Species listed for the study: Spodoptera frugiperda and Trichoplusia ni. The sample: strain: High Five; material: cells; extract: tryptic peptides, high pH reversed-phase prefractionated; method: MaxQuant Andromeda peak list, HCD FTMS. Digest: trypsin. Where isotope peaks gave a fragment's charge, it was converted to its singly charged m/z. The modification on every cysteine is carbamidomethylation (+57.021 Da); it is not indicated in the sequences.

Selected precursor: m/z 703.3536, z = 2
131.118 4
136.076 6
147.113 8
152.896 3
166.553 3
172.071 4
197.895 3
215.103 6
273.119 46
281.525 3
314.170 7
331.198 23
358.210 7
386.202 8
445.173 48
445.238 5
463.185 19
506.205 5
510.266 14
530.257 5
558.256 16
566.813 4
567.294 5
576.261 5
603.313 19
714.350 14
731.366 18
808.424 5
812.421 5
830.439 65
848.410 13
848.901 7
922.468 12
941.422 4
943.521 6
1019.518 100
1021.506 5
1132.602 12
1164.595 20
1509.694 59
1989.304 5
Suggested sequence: [Gln->pyro-Glu]-QSYTIVQTGNPSK
Reliability: 99%
Close rivals: none
Calculated monoisotopic mass: 1404.6885 Da | Precursor error: +2.9 ppm | Explained intensity: 52% | Bond coverage: 7 of 12 | Residues the ladder does not order: Q1-T4, T8-G9, P11-S12
Explained peaks:
| m/z | ion |
|---|---|
| 830.439 | y8 |
| 445.173 | b4-H2O |
| 273.119 | int(TGN) |
| 331.198 | y3 |
| 463.185 | b4 |
| 603.313 | y6 |
| 731.366 | y7 |
| 558.256 | b5-H2O |
| 714.350 | y7-NH3 |
| 147.113 | y1 |
| 386.202 | int(VQTG) |
| 314.170 | y3-NH3 |
| 943.521 | y9 |
| 136.076 | Imm-Y |
| 445.238 | y4 |
| 812.421 | y8-H2O |
| 576.261 | b5 |
| 172.071 | int(GN) |